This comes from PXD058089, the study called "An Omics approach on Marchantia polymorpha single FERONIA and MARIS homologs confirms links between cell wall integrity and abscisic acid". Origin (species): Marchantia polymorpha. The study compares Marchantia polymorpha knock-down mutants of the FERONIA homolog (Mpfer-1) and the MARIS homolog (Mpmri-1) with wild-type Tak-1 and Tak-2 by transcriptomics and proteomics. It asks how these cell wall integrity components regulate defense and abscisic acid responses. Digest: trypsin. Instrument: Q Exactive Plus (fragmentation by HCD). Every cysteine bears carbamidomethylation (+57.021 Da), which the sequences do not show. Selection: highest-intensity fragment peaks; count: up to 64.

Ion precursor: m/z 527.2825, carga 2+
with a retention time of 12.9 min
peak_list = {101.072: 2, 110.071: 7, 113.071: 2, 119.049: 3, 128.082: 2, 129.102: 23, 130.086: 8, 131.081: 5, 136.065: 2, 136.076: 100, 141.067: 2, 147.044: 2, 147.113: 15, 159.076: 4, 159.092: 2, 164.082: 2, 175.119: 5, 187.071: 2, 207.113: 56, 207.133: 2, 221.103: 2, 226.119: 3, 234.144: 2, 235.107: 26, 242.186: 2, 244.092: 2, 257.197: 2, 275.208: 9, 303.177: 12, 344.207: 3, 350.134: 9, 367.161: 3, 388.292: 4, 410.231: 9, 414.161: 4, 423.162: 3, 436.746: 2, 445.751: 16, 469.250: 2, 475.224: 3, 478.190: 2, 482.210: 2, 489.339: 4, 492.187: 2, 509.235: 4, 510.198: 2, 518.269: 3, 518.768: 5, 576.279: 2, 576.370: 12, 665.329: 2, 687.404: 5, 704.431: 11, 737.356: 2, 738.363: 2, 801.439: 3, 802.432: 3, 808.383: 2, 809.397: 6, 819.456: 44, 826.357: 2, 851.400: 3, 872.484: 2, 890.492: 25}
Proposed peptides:
1. YADQSTLKK (near certain)
PTMs: none
Calculated monoisotopic mass: 1052.5502 Da
Precursor error: +0.2 ppm
Share of listed intensity explained: 80%
Backbone bonds with an ion: 8 of 8
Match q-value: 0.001
Protein match: Aminomethyltransferase, mitochondrial (AXG93_1474s1190, A0A176WBQ4)
Location: 457-465
Measured neutral mass: 1052.550 Da
Matched peaks: 101.072: imm(Q), 129.102: y1-H2O, 130.086: y1-NH3, 136.076: imm(Y), 147.113: y1, 159.076: int AD-CO, 187.071: int AD, 207.113: a2, 235.107: b2, 242.186: int LK, 244.092: int DQ, 257.197: y2-H2O, 275.208: y2, 344.207: y6-NH3++, 350.134: b3, 388.292: y3, 410.231: y7++, 436.746: y8-H2O++, 445.751: y8++, 478.190: b4, 489.339: y4, 518.768: parent-NH3++, 576.370: y5, 687.404: y6-NH3, 704.431: y6, 801.439: y7-H2O, 802.432: y7-NH3, 819.456: y7, 872.484: y8-H2O, 890.492: y8